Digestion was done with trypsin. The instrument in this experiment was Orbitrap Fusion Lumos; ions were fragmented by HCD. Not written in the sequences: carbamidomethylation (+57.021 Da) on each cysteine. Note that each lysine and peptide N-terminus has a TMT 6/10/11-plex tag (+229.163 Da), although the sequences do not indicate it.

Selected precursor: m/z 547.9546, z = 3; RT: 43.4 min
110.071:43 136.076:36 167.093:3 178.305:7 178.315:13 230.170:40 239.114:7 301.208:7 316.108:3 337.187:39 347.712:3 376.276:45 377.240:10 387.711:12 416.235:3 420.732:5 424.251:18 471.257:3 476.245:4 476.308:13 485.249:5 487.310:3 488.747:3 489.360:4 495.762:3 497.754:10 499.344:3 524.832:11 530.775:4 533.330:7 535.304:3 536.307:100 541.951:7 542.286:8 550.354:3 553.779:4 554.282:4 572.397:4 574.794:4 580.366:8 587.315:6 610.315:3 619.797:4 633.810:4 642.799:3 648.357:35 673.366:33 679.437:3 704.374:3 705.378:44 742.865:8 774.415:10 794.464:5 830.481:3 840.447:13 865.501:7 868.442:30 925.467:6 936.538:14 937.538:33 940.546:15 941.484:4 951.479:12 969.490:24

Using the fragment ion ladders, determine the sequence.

Precursor m/z 547.9546 at 3+ works out to 1640.842 Da neutral mass.

From a start of water plus a proton (19.018), the y ions read from the C-terminal end:
y1 376.276: +357.258 = K(+229.16)
y2 536.307: +160.031 = C(+57.02)
y3 673.366: +137.059 = H
y4 774.415: +101.049 = T
Subtract the last y ion from the whole peptide (MH+): 867.43 = unidentified residues

Take a proton (1.007) as the start and read the b series from the N-terminus:
b1 377.240: +376.233 = F with the terminal +229.16
b2 476.308: +99.068 = V
b3 533.330: +57.022 = G
b4 648.357: +115.027 = D
b5 705.378: +57.021 = G
b6 868.442: +163.064 = Y
b7 969.490: +101.048 = T
Difference between MH+ less water and the last b ion: 654.35 = unidentified residues

FVGDGYTHCK is the matched peptide, and its calculated mass is 1640.839 Da.

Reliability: very high
Identified fragments:
- 376.28: y1
- 536.31: y2
- 673.37: y3
- 337.19: y3 2+
- 774.42: y4
- 387.71: y4 2+
- 497.75: y6 2+
- 377.24: b1
- 476.31: b2
- 533.33: b3
- 648.36: b4
- 705.38: b5
- 868.44: b6
- 969.49: b7
- 553.78: b8 2+
- 488.75: y6-H2O 2+
- 951.48: b7-H2O
- 840.45: a6
- 541.95: precursor-H2O 3+
- 239.11: internal-TH
- 110.07: H immonium
- 136.08: Y immonium
- 230.17: tag ion
- 542.29: precursor-H2O 3+ isotope
- 554.28: b8 2+ isotope